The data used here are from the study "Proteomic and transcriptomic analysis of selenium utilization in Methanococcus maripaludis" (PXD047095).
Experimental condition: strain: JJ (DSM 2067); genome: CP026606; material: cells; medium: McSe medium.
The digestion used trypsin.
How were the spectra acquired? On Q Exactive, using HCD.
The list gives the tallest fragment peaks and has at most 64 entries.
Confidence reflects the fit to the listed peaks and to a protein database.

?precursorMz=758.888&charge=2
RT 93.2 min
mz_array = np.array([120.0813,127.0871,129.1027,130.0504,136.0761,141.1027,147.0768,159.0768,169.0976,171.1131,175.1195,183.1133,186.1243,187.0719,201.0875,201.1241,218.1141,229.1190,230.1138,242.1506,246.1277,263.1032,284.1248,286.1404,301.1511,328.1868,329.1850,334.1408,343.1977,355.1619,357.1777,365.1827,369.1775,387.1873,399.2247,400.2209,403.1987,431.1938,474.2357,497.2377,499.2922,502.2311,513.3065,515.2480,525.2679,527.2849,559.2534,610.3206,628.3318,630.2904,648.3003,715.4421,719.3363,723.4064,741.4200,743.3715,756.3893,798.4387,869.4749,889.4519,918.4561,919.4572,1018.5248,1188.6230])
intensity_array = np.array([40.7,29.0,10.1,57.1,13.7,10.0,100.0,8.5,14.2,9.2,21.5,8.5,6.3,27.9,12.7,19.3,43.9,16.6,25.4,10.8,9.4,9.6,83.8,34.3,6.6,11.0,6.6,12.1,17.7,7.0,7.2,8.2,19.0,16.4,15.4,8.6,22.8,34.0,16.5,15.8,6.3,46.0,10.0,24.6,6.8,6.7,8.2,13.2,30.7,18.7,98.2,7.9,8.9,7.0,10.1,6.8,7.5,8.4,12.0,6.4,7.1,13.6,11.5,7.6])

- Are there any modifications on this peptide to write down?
  No, there is none to report.

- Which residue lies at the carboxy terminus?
  The residue is glutamine (Q).

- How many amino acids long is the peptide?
  15 residues long.

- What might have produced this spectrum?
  {"DAVTQILGAPADFAQ": 0.99}

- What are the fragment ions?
  Imm-F at 120.0813, y1-NH3 at 130.0504, internal AP-CO at 141.1027, y1 at 147.0768, a2 at 159.0768, internal AP at 169.0976, internal AV at 171.1131, internal VT-H2O at 183.1133, b2 at 187.0719, y2-NH3 at 201.0875, internal VT at 201.1241, y2 at 218.1141, internal TQ at 230.1138, internal QI at 242.1506, internal DF at 263.1032, internal PAD at 284.1248, b3 at 286.1404, internal VTQ at 329.1850, internal ADF at 334.1408, internal TQI at 343.1977, internal APAD at 355.1619, y3 at 365.1827, b4-H2O at 369.1775, b4 at 387.1873, internal AVTQ at 400.2209, internal PADF at 431.1938, b5-H2O at 497.2377, internal PADFA at 502.2311, b5 at 515.2480, b6-H2O at 610.3206, b6 at 628.3318, y6-H2O at 630.2904, y6 at 648.3003, y7 at 719.3363, b7-H2O at 723.4064, b7 at 741.4200, b8 at 798.4387, b9 at 869.4749, y9 at 889.4519